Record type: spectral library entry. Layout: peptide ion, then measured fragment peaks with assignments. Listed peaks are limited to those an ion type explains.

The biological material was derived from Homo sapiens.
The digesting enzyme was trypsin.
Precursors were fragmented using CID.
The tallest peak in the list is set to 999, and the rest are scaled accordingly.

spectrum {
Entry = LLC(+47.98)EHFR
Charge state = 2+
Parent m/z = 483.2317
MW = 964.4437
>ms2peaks
86.098  56 = imm. L/I; 110.071  54 = imm. H; 120.083  45 = imm. F; 158.092  31 = y1-NH3; 175.124  338 = y1; 199.180  75 = a2; 227.178  34 = b2; 322.190  383 = y2; 418.107  31 = int. C(+47.98)EH; 459.255  700 = y3
570.283  37 = y4-H2O; 588.295  406 = y4; 721.264  27 = y5-H2O; 739.294  999 = y5; 852.370  300 = y6
}
Posterior probability: 90%

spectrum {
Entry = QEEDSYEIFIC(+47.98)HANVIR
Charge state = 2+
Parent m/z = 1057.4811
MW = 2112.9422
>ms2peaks
136.076  36 = imm. Y; 230.116  75 = a2; 241.083  41 = b2-NH3; 258.111  57 = b2; 288.208  859 = y2; 369.145  43 = b3-H2O; 387.270  497 = y3; 484.162  159 = b4-H2O; 501.318  407 = y4; 571.210  37 = b5-H2O
572.356  612 = y5; 589.211  101 = b5; 709.415  429 = y6; 734.274  233 = b6-H2O; 752.274  111 = b6; 860.409  999 = y7; 881.320  287 = b7; 973.489  548 = y8; 994.403  258 = b8; 1103.520  35 = y9-NH3
1120.554  785 = y9; 1141.485  63 = b9; 1233.633  358 = y10; 1254.535  69 = b10; 1362.675  137 = y11
}
Posterior probability: 90%